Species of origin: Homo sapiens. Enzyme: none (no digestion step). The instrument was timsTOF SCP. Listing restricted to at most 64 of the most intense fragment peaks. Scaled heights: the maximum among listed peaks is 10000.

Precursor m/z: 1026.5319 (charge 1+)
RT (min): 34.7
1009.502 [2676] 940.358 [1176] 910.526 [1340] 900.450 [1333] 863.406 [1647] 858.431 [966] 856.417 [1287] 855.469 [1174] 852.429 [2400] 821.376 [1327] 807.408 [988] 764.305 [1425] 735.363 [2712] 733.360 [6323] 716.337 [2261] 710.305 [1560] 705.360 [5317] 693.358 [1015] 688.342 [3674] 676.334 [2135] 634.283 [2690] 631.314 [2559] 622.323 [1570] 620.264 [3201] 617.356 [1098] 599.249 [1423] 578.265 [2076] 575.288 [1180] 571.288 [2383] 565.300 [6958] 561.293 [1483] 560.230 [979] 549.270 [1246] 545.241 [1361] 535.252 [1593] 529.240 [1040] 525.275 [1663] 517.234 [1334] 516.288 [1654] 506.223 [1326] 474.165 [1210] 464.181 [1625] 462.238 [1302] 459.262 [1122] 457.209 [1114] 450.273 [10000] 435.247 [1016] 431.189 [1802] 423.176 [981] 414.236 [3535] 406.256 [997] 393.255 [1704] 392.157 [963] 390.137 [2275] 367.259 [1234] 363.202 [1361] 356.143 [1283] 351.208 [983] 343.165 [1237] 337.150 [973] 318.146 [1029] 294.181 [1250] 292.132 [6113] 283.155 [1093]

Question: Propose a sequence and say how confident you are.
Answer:
1. GLYQDGVFK - high, 99%

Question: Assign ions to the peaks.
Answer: 294.181: y2 | 393.255: y3 | 450.273: y4 | 462.238: b4 | 464.181: internal-YQDG | 560.230: b5-NH3 | 565.300: y5 | 634.283: b6 | 676.334: y6-NH3 | 693.358: y6 | 705.360: a7 | 716.337: b7-NH3 | 733.360: b7 | 856.417: y7 | 863.406: b8-NH3 | 1009.502: precursor-NH3